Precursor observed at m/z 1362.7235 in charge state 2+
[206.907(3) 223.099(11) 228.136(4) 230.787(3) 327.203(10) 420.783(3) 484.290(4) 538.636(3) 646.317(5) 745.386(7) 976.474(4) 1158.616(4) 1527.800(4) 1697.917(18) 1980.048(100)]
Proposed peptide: GGIVVDGFPSVGLANAIASEC(cam)LIHSLK, 60%
Neutral mass: 2723.432 Da
Peak annotations: 228.136 b3 | 327.203 b4 | 484.290 y4 | 745.386 b8 | 1980.048 y19

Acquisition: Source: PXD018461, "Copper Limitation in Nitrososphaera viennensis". The sample was sourced from Nitrososphaera viennensis EN76. Digestion protease: trypsin. MS instrument: Q Exactive Plus. Processing: isotope clusters collapsed and converted to charge 1; other peaks left as measured.